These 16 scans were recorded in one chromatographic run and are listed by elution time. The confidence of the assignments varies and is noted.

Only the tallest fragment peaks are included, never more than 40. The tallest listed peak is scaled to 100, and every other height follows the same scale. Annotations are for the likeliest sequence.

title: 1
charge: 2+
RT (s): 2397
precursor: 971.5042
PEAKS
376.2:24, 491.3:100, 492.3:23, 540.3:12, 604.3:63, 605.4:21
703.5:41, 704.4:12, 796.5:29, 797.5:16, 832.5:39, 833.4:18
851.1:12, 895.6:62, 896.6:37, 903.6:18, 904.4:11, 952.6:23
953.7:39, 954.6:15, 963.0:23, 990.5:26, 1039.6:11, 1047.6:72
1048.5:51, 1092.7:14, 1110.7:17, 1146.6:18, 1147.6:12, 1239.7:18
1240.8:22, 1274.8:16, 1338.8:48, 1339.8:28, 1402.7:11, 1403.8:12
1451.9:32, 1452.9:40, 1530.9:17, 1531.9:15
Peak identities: {"y4+": 376.2, "y5+ +N[Deamidated]": 491.3, "y6+ +I": 604.3, "y7+ +V": 703.5, "y8+ +E": 832.5, "y9+ +A": 903.6, "y10+ +S": 990.5, "y11+ +G": 1047.6, "y12+ +V": 1146.6, "y13+ +Q": 1274.8, "y14+ +Q": 1402.7, "y16+ +GA": 1530.9, "y18++ +VA": 851.1, "b7+": 540.3, "b9+ +QQ": 796.5, "b10+ +V": 895.6, "b11+ +G": 952.6, "b12+ +S": 1039.6, "b13+ +A": 1110.7, "b14+ +E": 1239.7, "b15+ +V": 1338.8, "b16+ +I": 1451.9, "b13-H2O+": 1092.7, "y5+ isotope": 492.3, "y6+ isotope": 605.4, "y7+ isotope": 704.4, "b9+ isotope": 797.5, "y8+ isotope": 833.4, "b10+ isotope": 896.6, "y9+ isotope": 904.4, "y11+ isotope": 1048.5, "y12+ isotope": 1147.6, "b15+ isotope": 1339.8, "y16+ isotope": 1531.9}
Assignment: AAVVAGAQQVGSAEVIN[Deamidated]GGSR (98%)
Monoisotopic mass: 1940.9916 Da
Share of listed intensity explained: 86%
Measured neutral mass: 1940.994 Da

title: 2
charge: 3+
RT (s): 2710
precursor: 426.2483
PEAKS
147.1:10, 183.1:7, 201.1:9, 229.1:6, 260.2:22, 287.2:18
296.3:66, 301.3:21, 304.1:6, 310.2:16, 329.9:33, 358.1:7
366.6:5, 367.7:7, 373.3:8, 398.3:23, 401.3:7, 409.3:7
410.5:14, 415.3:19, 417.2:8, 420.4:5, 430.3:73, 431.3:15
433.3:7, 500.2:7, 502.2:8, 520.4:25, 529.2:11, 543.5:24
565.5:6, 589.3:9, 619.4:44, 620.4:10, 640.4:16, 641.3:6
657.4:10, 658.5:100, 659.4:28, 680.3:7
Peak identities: {"y1+ +K": 147.1, "y2+ +I": 260.2, "y3+ +I": 373.3, "y4+ +G": 430.3, "y5+ +L": 543.5, "y6+ +N[Deamidated]": 658.5, "y6++": 329.9, "y10++": 565.5, "b2+ +FR": 304.1, "b3+ +E": 433.3, "b4+ +S": 520.4, "b5+ +V": 619.4, "b5++": 310.2, "b6++ +N[Deamidated]": 367.7, "b2-NH3+": 287.2, "b4-H2O+": 502.2, "b5-H2O++": 301.3, "b3-H2O+ or b7-H2O++": 415.3, "y4+ isotope": 431.3, "b5+ isotope": 620.4, "y6+ isotope": 659.4}
Assignment: FRESVN[Deamidated]LGIIK (99%)
Monoisotopic mass: 1275.7187 Da
Share of listed intensity explained: 68%
Measured neutral mass: 1275.723 Da

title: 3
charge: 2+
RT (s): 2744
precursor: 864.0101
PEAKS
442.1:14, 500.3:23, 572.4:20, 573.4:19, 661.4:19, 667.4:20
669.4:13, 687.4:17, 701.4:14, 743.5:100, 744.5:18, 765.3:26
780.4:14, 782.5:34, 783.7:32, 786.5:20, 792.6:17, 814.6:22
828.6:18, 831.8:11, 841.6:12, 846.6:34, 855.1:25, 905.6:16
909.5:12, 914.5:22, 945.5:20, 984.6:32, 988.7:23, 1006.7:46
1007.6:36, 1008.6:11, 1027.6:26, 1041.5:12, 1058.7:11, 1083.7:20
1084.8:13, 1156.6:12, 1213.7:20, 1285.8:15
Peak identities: {"y5+": 573.4, "y7+ +GL": 743.5, "y9+ +SN[Deamidated]": 945.5, "y10+ +L": 1058.7, "y12+ +VQ": 1285.8, "y16++": 814.6, "b7+": 669.4, "b8+ +L": 782.5, "b10+ +SN[Deamidated]": 984.6, "b11+ +G": 1041.5, "parent-H2O++": 855.1, "y7+ isotope": 744.5}
Assignment: VVSGVVQLSN[Deamidated]GLGQLKK (95%)
Monoisotopic mass: 1725.9989 Da
Share of listed intensity explained: 36%
Measured neutral mass: 1726.006 Da

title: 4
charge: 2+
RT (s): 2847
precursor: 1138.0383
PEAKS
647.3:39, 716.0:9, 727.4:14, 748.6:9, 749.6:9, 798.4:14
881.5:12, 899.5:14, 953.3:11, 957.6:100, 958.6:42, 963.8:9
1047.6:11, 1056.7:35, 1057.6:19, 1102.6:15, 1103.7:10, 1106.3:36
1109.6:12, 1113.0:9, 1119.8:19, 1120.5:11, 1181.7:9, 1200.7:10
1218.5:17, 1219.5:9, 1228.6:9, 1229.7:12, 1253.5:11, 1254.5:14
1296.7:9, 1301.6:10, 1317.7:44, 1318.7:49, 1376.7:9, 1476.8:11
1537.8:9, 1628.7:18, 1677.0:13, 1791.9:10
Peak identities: {"y6+": 647.3, "y10+": 1057.6, "y12+ +GD": 1229.7, "y13+ +M[Oxidation]": 1376.7, "y17+": 1791.9, "y21++": 1102.6, "b7+": 727.4, "b8+ +A": 798.4, "b9+ +T": 899.5, "b12+ +M[Oxidation]GD": 1218.5, "b13+ +V": 1317.7, "b16+ +PN[Deamidated]V": 1628.7, "b9-H2O+": 881.5, "b12+ isotope": 1219.5}
Assignment: AHGAFDQATM[Oxidation]GDVPN[Deamidated]VGLMAQK (70%); alternatively AHGAFDQATM[Oxidation]GDVPNVGLMAQK via the M+1 peak (15%)
A deamidated peptide is hard to tell from a heavier isotope of the unmodified one.
Measured neutral mass: 2274.062 Da

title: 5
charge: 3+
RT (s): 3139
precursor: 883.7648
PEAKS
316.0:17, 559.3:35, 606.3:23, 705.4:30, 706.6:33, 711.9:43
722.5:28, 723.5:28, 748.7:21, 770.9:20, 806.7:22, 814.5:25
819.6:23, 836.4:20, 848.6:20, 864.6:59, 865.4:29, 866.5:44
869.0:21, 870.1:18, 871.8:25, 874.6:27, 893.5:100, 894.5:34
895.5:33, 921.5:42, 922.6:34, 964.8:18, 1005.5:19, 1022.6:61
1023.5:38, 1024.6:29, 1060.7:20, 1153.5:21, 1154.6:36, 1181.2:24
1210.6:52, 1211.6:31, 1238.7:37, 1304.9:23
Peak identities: {"y5+": 559.3, "y6+ +Y": 722.5, "y7+ +N": 836.4, "y8+ +G": 893.5, "y9+ +E": 1022.6, "y10+ +M": 1153.5, "y11+ +G": 1210.6, "y13++ +TT": 706.6, "y16++ +PFA": 864.6, "b5+": 606.3, "b6+ +V": 705.4, "b8+ +SE": 921.5, "b14++": 748.7, "y9-NH3+": 1005.5, "y8+ isotope": 894.5, "y9+ isotope": 1023.5, "y11+ isotope": 1211.6}
Assignment: VHQQIVSEPFATTGMEGNYDVVAR via the M+1 peak (85%)
Monoisotopic mass: 2647.2701 Da
Share of listed intensity explained: 51%
Measured neutral mass: 2648.273 Da (M+1 peak)

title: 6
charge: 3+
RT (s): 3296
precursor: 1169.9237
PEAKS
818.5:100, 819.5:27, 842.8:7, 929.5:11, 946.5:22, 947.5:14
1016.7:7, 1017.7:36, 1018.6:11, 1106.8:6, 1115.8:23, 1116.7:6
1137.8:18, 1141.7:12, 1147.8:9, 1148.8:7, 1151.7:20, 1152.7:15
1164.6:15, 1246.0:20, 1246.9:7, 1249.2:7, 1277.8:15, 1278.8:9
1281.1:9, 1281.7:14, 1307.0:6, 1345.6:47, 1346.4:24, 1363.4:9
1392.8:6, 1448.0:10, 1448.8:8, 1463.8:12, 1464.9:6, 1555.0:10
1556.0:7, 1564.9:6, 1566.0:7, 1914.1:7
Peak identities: {"y7+": 818.5, "y8+ +Q": 946.5, "y9+ +A": 1017.7, "y10+ +F": 1164.6, "y11+ +I": 1277.8, "y13+ +GE": 1463.8, "y14+ +T": 1564.9, "y21++": 1151.7, "y27++": 1448.0, "b15+": 1555.0, "b16++ +E": 842.8, "b22++": 1115.8, "b24++ +IF": 1246.0, "b25++ +A": 1281.1, "b26++ +Q": 1345.6, "b30++": 1566.0, "y8-NH3+": 929.5, "b22-H2O++": 1106.8, "b28-H2O++": 1448.8, "y7+ isotope": 819.5, "y8+ isotope": 947.5, "y9+ isotope": 1018.6, "y11+ isotope": 1278.8, "y13+ isotope": 1464.9, "b15+ isotope": 1556.0}
Assignment: SIAQNVAVLDHGHLVETGTTGEIFAQPQSETTR via the M+1 peak (20%); alternatively SIAQN[Deamidated]VAVLDHGHLVETGTTGEIFAQPQSETTR (15%); alternatively SIAQ[Deamidated]NVAVLDHGHLVETGTTGEIFAQPQSETTR (5%)
Measured neutral mass: 3506.749 Da (M+1 peak)

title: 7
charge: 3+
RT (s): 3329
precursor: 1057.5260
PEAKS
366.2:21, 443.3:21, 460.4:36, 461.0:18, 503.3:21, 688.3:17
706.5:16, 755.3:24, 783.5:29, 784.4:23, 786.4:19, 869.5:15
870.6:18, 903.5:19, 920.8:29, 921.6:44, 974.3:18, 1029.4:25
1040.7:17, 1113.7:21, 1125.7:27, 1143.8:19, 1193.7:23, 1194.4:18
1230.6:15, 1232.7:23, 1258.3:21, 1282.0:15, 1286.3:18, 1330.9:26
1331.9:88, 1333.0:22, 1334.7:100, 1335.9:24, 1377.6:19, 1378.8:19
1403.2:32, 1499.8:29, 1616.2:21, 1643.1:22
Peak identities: {"y3+ +RER": 460.4, "y5+ +MD": 706.5, "y7++ +VD": 461.0, "y18++": 1029.4, "y20++ +VE": 1143.8, "y23++ +GEV": 1286.3, "y24++ +P": 1334.7, "y25++ +H": 1403.2, "y26+++ +D": 974.3, "b3+ +HID": 366.2, "b4+ +H": 503.3, "b7+ +PGE": 786.4, "b10+ +VVE": 1113.7, "y5-H2O+": 688.3, "y7-NH3+": 903.5, "y10-NH3+": 1230.6, "y3-NH3+ or b8++": 443.3}
Assignment: HIDHPGEVVEVGQ[Deamidated]PVTVEVLDVDMDRER (30%)
Measured neutral mass: 3169.556 Da

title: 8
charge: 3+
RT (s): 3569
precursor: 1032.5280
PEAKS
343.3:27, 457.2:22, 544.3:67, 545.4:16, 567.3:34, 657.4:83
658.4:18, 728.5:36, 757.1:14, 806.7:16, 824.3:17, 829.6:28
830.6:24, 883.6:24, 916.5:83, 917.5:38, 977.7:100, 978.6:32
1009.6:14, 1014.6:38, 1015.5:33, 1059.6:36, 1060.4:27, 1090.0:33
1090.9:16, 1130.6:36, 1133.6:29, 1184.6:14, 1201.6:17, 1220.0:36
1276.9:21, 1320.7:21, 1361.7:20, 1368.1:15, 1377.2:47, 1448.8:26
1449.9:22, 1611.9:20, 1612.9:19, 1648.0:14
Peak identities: {"y3+ +PAR": 343.3, "y4+ +N": 457.2, "y5+ +S": 544.3, "y6+ +L": 657.4, "y7+ +A": 728.5, "y8+ +T": 829.6, "y9+ +S": 916.5, "y11+ +DV": 1130.6, "y12+ +A": 1201.6, "y13+ +C[Carbamidomethyl]": 1361.7, "y14+ +S": 1448.8, "y15+ +Y": 1611.9, "y15++": 806.7, "y20++": 1059.6, "b15+": 1648.0, "b15++": 824.3, "b23++": 1220.0, "b24++ +L": 1276.9, "b26++ +SN": 1377.2, "b22++ or y12-NH3+": 1184.6, "y5+ isotope": 545.4, "y6+ isotope": 658.4, "y9+ isotope": 917.5, "y14+ isotope": 1449.9, "y15+ isotope": 1612.9}
Assignment: SPLLPR[Deamidated]PTDPPAQIYSC[Carbamidomethyl]ADVSTALSNPAR (60%); alternatively SPLLPRPTDPPAQIYSC[Carbamidomethyl]ADVSTALSNPAR via the M+1 peak (30%); alternatively SPLLPRPTDPPAQ[Deamidated]IYSC[Carbamidomethyl]ADVSTALSNPAR (5%)
Measured neutral mass: 3094.562 Da

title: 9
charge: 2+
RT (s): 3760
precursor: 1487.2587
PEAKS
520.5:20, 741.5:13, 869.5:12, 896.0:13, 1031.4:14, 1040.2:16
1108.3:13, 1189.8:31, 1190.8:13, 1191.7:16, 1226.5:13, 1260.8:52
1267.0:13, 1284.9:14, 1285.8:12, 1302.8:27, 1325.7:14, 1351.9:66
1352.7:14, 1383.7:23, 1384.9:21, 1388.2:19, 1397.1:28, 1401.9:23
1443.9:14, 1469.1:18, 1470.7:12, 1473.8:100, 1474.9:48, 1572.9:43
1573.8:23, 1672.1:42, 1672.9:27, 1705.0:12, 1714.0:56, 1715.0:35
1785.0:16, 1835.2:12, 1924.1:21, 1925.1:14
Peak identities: {"y5+": 520.5, "y12+": 1260.8, "y14+ +GR": 1473.8, "y15+ +V": 1572.9, "y16+ +V": 1672.1, "y17+ +I": 1785.0, "y28++": 1351.9, "b12+": 1031.4, "b14+ +SA": 1189.8, "b15+ +I": 1302.8, "b16+ +V": 1401.9, "b19+ +VGR": 1714.0, "b21+ +PI": 1924.1, "b30++": 1397.1, "b10-H2O+": 869.5, "b15-H2O+": 1284.9, "b16-H2O+": 1383.7, "b14+ isotope": 1190.8, "b15-H2O+ isotope": 1285.8, "b16-H2O+ isotope": 1384.9, "y14+ isotope": 1474.9, "y15+ isotope": 1573.8, "y16+ isotope": 1672.9, "b19+ isotope": 1715.0, "b21+ isotope": 1925.1}
Assignment: VATPGTAASMGSSAIVVGRPITQADDPVAAY (90%)
Monoisotopic mass: 2972.4913 Da
Share of listed intensity explained: 79%
Measured neutral mass: 2972.503 Da

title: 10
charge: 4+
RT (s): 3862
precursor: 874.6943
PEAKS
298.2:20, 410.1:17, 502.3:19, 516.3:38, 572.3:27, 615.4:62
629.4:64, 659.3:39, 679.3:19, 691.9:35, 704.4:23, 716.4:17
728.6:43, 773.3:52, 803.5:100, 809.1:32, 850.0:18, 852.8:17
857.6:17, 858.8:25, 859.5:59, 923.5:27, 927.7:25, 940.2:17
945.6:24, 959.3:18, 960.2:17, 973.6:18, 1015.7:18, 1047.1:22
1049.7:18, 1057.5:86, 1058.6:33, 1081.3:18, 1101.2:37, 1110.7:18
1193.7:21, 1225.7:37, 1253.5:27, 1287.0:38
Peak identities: {"y7+": 629.4, "y18++": 858.8, "y20++ +SL": 959.3, "y24++": 1193.7, "y26++ +GE": 1287.0, "y28+++ +FV": 940.2, "b9+": 923.5, "b13++": 691.9, "b21++": 1101.2, "y18-H2O++": 850.0, "b7-H2O+": 659.3, "b20++ or y22++": 1057.5}
Assignment: IHNAGAIFVGEWSPVSLGDYSAGSTHVLPTGGAAR via the M+1 peak (90%)
Monoisotopic mass: 3493.7379 Da
Share of listed intensity explained: 34%
Measured neutral mass: 3494.748 Da (M+1 peak)

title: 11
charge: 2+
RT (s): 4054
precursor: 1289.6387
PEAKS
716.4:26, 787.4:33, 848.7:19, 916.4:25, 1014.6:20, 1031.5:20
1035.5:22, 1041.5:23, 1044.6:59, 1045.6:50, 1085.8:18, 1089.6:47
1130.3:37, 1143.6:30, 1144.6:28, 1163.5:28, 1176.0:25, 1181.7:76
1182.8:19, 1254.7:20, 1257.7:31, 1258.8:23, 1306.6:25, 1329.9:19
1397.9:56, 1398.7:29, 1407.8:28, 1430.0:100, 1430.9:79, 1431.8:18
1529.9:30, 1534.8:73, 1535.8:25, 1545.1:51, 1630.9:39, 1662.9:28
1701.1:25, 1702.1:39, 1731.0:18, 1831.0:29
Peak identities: {"y6+": 716.4, "y7+ +A": 787.4, "y12+": 1329.9, "y14+ +VT": 1529.9, "y15+ +T": 1630.9, "y16+ +A": 1702.1, "y17+ +E": 1831.0, "b17+": 1662.9, "b11-H2O+": 1031.5, "y8+ or y17++": 916.4}
Assignment: FTGSAGNLEATVTANN[Deamidated]LEAAEEIVR (45%); alternatively FTGSAGNLEATVTAN[Deamidated]NLEAAEEIVR (45%)
Too few site-determining ions to place the modification firmly.
Measured neutral mass: 2577.263 Da

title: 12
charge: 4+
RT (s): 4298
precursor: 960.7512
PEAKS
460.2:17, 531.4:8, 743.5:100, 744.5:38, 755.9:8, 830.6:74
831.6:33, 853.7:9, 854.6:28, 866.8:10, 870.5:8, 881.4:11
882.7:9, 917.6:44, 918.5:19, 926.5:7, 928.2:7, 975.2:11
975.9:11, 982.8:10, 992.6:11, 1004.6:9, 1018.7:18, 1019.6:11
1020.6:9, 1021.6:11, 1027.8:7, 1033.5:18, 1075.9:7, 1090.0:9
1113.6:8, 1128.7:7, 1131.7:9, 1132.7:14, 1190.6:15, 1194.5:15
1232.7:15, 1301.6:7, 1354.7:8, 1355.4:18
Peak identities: {"y5+": 531.4, "y7+ +PD": 743.5, "y8+ +S": 830.6, "y9+ +S": 917.6, "y10+ +T": 1018.7, "y11+ +L": 1131.7, "b15++": 870.5, "b21++": 1190.6, "b24++ +LSE": 1354.7, "b26+++ +LT": 975.2, "y11-H2O+": 1113.6, "b19++ or y30+++": 1090.0, "y7+ isotope": 744.5, "y8+ isotope": 831.6, "y9+ isotope": 918.5, "y10+ isotope": 1019.6}
Assignment: ILAQFPERLDDDARVPDNLAELSELTSSPDASIIK via the M+1 peak (90%)
Monoisotopic mass: 3837.9636 Da
Share of listed intensity explained: 60%
Measured neutral mass: 3838.976 Da (M+1 peak)

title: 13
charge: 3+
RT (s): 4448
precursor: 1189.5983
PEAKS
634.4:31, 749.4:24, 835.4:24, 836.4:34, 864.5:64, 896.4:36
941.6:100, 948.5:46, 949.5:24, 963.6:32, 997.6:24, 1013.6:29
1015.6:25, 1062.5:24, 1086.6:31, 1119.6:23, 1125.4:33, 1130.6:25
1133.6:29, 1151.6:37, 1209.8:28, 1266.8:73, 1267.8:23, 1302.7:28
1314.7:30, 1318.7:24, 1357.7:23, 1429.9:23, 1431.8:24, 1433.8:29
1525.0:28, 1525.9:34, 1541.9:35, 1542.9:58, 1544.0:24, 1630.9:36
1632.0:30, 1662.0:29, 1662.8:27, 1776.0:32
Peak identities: {"y6+": 634.4, "y7+ +D": 749.4, "y8+ +D": 864.5, "y9+ +V": 963.6, "y12+ +QNL": 1318.7, "y13+ +L": 1431.8, "y15+ +AQ": 1630.9, "y19++": 1013.6, "b9+": 941.6, "b12+ +PEV": 1266.8, "b15+ +GMS": 1541.9, "b22++": 1125.4, "b25++ +QNL": 1302.7, "b12+ isotope": 1267.8, "y15+ isotope": 1632.0}
Assignment: RAN[Deamidated]EAGVELPEVGMSPAQVAQLQNLVDDGTLTDK (65%); alternatively R[Deamidated]ANEAGVELPEVGMSPAQVAQLQNLVDDGTLTDK (5%)
Too few site-determining ions to place the modification firmly.
Measured neutral mass: 3565.773 Da

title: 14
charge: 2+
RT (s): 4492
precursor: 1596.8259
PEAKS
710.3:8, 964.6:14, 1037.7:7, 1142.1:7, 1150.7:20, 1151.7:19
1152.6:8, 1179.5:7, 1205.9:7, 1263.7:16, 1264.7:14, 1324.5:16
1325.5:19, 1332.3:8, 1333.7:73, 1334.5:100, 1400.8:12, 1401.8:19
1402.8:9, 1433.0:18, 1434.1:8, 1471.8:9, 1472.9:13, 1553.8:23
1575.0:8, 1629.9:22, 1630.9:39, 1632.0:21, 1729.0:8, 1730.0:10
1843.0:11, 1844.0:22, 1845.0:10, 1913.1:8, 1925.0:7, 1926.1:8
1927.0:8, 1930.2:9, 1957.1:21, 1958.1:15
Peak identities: {"y9+": 964.6, "y11+ +GE": 1150.7, "y12+ +L": 1263.7, "y13+ +H": 1400.8, "y14+ +A": 1471.8, "y16+ +GT": 1629.9, "y17+ +V": 1729.0, "y18+ +N[Deamidated]": 1844.0, "y19+ +L": 1957.1, "y23++": 1179.5, "y26++ +PPD": 1333.7, "y28++ +VV": 1433.0, "b19+": 1930.2, "b19-NH3+": 1913.1, "y12+ isotope": 1264.7, "y17+ isotope": 1730.0, "y18+ isotope": 1845.0, "y19+ isotope": 1958.1}
Assignment: LTNVVPPDVAMVLN[Deamidated]VGTAHLGEFGSQDAIAR (60%)
Measured neutral mass: 3191.637 Da

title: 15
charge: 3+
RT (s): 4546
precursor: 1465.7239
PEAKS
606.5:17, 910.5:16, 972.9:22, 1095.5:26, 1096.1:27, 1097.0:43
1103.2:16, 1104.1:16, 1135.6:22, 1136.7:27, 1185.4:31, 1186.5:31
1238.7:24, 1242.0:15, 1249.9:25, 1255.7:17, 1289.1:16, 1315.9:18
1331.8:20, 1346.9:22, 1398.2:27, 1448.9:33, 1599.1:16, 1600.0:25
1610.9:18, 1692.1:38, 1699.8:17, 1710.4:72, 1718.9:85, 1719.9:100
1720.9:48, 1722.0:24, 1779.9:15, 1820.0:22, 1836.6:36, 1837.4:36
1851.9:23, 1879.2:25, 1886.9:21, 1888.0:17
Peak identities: {"y9+": 1135.6, "y15+": 1718.9, "b24++": 1289.1, "y15+ isotope": 1719.9}
Assignment: DVAQIIAEHPWPTLYDADALAASQVPC[Carbamidomethyl]AAAIYHDDAYVPR via the M+1 peak (60%)
Measured neutral mass: 4394.150 Da (M+1 peak)

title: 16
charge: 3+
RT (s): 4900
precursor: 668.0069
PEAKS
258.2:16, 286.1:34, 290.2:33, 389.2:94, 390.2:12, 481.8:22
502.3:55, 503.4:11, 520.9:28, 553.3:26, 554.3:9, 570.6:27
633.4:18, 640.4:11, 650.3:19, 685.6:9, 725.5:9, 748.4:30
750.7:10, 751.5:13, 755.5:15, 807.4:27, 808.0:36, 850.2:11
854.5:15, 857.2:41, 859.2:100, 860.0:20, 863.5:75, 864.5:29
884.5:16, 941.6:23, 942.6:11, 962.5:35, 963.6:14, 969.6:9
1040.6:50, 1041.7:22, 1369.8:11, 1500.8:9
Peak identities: {"y2+ +DR": 290.2, "y3+ +V": 389.2, "y4+ +I": 502.3, "y5+ +M": 633.4, "y6+ +D": 748.4, "y7+ +D": 863.5, "y8+ +V": 962.5, "y8++": 481.8, "y13++": 725.5, "y16++ +PGL": 859.2, "b3+ +N[Deamidated]GI": 286.1, "b6+ +PGL": 553.3, "b7+ +S": 640.4, "b9+ +MI": 884.5, "b10+ +G": 941.6, "b11+ +V": 1040.6, "b11++": 520.9, "b12++ +V": 570.6, "b14+ +DD": 1369.8, "b14++": 685.6, "b15+ +M": 1500.8, "b15++": 750.7, "b16++ +I": 807.4, "b17++ +V": 857.2, "y16-H2O++": 850.2, "a3+": 258.2, "y3+ isotope": 390.2, "y4+ isotope": 503.4, "b6+ isotope": 554.3, "y7+ isotope": 864.5, "b10+ isotope": 942.6, "y8+ isotope": 963.6, "b11+ isotope": 1041.7}
Assignment: N[Deamidated]GIPGLSMIGVVDDMIVDR (95%)
Monoisotopic mass: 2000.9911 Da
Share of listed intensity explained: 88%
Measured neutral mass: 2000.999 Da

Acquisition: The material is from Cutibacterium granulosum DSM 20700. Protein cleavage by trypsin. For these measurements the instrument was Orbitrap Fusion Lumos and fragmentation was done by CID. Fragment m/z values are accurate only to about 0.5.